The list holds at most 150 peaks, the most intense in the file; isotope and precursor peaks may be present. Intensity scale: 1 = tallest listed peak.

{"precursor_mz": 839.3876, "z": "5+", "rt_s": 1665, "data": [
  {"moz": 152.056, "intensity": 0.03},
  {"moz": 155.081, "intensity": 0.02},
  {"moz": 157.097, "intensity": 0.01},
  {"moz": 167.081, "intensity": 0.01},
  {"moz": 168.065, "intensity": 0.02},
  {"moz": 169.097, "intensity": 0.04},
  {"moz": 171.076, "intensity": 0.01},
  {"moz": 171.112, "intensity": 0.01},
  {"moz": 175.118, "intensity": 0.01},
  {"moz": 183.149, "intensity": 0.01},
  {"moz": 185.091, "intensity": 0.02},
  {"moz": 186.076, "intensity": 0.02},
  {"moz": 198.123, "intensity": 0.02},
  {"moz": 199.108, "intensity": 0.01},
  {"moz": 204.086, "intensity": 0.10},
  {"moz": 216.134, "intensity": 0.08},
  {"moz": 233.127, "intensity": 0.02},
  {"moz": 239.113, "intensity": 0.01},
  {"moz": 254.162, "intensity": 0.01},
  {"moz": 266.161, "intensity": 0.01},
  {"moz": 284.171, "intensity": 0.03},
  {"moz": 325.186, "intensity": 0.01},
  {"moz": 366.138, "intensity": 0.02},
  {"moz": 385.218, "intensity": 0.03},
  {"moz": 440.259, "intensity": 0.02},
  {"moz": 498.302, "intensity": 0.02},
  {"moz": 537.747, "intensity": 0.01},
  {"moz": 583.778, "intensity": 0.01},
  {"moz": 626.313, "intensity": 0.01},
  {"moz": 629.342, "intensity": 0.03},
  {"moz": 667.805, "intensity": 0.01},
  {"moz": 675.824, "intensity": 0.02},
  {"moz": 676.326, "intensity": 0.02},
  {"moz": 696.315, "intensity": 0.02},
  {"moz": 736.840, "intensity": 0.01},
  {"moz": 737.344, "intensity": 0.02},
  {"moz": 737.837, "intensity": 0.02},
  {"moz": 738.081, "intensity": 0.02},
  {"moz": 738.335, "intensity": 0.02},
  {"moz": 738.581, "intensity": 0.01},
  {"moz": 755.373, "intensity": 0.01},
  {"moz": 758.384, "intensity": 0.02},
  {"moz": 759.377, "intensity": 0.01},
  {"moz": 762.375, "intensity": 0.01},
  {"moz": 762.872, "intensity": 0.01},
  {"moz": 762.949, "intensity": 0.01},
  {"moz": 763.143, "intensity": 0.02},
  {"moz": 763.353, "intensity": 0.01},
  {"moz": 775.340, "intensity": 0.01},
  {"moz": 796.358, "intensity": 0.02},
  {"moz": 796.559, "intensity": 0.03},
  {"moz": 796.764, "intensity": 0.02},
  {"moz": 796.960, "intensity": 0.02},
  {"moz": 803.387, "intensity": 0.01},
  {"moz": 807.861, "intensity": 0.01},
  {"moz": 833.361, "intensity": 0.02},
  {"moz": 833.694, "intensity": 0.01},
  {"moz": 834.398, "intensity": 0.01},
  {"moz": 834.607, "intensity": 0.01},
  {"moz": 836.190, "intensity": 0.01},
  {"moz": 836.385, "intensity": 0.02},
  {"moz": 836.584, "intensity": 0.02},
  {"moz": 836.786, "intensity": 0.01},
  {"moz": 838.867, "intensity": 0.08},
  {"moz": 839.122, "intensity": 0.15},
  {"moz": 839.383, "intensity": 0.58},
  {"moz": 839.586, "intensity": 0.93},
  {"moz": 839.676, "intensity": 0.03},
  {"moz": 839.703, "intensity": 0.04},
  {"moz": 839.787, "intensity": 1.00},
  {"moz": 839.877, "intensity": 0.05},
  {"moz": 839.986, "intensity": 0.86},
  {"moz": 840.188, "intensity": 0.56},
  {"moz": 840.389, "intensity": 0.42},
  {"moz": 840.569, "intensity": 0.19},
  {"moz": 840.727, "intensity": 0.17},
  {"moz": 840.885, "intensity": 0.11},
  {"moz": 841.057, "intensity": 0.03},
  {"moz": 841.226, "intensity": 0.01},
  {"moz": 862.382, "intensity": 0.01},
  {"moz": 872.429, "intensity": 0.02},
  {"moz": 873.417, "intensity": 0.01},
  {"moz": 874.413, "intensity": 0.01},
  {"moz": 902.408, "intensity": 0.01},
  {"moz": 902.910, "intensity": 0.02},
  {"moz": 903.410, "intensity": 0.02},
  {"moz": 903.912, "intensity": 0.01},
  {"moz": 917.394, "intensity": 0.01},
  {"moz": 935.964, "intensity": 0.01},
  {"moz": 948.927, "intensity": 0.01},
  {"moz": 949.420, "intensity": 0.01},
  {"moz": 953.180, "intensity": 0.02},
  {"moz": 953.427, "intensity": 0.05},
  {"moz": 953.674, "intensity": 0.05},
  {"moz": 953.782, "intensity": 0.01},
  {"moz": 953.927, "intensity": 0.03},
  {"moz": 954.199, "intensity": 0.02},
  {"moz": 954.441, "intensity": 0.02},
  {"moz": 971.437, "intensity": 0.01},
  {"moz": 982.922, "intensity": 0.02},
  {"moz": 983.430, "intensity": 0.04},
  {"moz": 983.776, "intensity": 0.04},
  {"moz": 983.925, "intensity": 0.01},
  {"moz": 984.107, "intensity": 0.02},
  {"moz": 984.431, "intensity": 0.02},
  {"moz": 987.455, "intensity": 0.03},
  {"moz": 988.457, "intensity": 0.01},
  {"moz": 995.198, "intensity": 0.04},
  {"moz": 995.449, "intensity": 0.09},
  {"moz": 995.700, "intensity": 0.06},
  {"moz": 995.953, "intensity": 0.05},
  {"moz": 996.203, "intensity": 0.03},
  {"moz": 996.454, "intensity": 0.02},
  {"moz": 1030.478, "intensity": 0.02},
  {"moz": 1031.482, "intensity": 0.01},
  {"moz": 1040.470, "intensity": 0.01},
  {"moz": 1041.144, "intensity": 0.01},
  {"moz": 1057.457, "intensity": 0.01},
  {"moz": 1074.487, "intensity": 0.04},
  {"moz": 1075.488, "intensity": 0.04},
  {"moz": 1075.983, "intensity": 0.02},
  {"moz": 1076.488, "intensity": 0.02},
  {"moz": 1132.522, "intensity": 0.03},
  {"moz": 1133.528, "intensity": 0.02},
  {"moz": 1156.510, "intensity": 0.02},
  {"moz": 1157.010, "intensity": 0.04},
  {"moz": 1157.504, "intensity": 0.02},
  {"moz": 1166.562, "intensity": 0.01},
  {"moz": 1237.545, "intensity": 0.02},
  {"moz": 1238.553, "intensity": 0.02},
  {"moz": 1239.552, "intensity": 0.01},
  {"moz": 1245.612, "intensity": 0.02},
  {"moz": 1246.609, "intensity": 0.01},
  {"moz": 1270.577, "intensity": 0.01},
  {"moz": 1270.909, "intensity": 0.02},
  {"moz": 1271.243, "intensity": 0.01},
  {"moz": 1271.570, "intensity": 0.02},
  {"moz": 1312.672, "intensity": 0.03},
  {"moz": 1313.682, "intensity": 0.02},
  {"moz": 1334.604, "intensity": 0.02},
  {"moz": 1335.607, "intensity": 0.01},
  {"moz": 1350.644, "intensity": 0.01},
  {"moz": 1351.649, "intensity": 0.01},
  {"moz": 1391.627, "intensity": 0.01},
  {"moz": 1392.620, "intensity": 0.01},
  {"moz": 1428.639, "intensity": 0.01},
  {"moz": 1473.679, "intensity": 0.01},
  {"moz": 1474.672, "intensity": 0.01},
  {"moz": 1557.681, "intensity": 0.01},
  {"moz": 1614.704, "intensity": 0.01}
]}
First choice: SKPAPSESAGYGIPLKDGDEKTDEEAEGPYSDNEMLTHK
Probability correct: 0.99
Other possibilities: -
Monoisotopic mass: 4191.9066 Da
Precursor mass error: -1.2 ppm
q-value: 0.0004
Measured neutral mass: 4191.902 Da
Residues the ladder does not order: S1-K2, P5-G12, P14-D19, E20-E25, A26-E27, H38-K39
Fragment assignments:
157.10,b3(2+)
198.12,b2-H2O
199.11,b2-NH3
216.13,b2
266.16,y2-H2O
284.17,y2
385.22,y3
498.30,y4
537.75,y9(2+)
626.31,int PLKDGD
629.34,y5
667.81,y11(2+)
696.32,y12(2+)
758.38,y6
796.36,y14(2+)
839.38,prec(5+)
839.59,prec(5+) iso1
839.79,prec(5+) iso2
839.99,prec(5+) iso3
872.43,y7
935.96,b19(2+)
953.78,b28(3+)
983.43,y26(3+)
987.46,y8
988.46,y8 iso1
1040.47,b30(3+)
1057.46,y9-NH3
1074.49,y9
1075.49,y9 iso1
1076.49,y9 iso2
1132.52,b12
1133.53,b12 iso1
1237.55,y10
1238.55,y10 iso1
1239.55,y10 iso2
1245.61,b13
1246.61,b13 iso1
1270.58,y35(3+)
1270.91,y35(3+) iso1
1271.24,y35(3+) iso2
1271.57,y35(3+) iso3
1334.60,y11
1335.61,y11 iso1
1391.63,y12
1392.62,y12 iso1

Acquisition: The digest was prepared with trypsin. Fragmentation method: HCD.